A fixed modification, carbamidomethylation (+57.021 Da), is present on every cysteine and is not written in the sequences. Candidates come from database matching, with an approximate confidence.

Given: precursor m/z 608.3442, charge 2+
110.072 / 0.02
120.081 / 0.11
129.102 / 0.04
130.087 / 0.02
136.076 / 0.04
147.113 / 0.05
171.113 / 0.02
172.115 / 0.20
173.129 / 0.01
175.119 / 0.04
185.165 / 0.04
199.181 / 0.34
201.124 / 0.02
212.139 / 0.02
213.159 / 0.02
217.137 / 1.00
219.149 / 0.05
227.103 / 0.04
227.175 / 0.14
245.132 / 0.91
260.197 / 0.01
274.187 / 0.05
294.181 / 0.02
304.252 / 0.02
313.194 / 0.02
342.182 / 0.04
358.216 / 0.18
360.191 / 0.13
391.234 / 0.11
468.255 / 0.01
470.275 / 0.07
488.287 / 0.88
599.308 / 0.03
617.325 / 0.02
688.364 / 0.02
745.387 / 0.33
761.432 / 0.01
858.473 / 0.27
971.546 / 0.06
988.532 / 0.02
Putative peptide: MLLIGAEPPFK
Match probability: 99%
Other possibilities: none close
Elemental formula: C58H94N12O14S | Precursor error: +0.4 ppm | Backbone bonds with an ion: 9 of 10 | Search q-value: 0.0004
Matched peaks:
217.137  a2
245.132  b2
488.287  y4
199.181  LL-CO internal
745.387  y7
858.473  y8
358.216  b3
227.175  LL internal
391.234  y3
120.081  imm(F)
470.275  y4-H2O
147.113  y1
129.102  y1-H2O
342.182  PPF internal
227.103  EP internal
171.113  IG internal
130.087  y1-NH3
294.181  y2
617.325  y5
688.364  y6

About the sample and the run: The sample was digested using trypsin. Measurements were performed with Q Exactive as the instrument.